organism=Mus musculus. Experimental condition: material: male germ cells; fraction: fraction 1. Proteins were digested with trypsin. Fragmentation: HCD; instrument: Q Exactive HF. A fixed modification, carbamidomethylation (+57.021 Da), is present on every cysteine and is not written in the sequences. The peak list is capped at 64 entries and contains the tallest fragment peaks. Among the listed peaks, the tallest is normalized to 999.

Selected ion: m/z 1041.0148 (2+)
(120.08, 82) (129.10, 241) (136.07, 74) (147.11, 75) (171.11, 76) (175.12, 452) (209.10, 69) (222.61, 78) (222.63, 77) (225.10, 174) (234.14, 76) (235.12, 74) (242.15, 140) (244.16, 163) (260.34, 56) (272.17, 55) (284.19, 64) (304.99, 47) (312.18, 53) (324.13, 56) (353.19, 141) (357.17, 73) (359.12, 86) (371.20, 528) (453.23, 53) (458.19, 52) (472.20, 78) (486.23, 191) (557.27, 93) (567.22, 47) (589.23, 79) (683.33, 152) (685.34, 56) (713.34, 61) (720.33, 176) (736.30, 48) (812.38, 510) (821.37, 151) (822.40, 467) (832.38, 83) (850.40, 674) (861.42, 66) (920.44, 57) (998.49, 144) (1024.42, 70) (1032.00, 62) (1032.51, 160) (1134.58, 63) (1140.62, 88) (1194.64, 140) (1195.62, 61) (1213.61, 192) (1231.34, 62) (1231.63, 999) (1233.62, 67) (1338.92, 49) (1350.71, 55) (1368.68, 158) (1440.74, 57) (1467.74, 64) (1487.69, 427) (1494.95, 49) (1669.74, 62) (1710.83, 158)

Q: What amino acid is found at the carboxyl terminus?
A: The residue is lysine (K).

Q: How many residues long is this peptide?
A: Number of residues: 19.

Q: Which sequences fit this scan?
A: {"GLLQDDAHPTLVTYADHSK": "99%"}

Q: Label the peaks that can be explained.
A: {"y11": 1231.63, "b8": 850.40, "y3": 371.20, "a8": 822.40, "y1-H2O": 129.10, "y11-H2O": 1213.61, "y4": 486.23, "y6": 720.33, "internal-HS": 225.10, "precursor-NH3++": 1032.51, "y12": 1368.68, "b16": 1710.83, "y7": 821.37, "y3-H2O": 353.19, "internal-LQ": 242.15, "y5": 557.27, "internal-QDD": 359.12, "b8-H2O": 832.38, "internal-LQDD": 472.20, "b2": 171.11, "y2": 234.14, "y1": 147.11, "internal-HP": 235.12, "imm. Y": 136.07, "internal-LQD": 357.17, "internal-AH": 209.10, "b3": 284.19, "y10": 1134.58, "y15": 1669.74, "precursor-H2O++": 1032.00, "b7": 713.34, "y8": 920.44, "a7": 685.34, "internal-DAH": 324.13}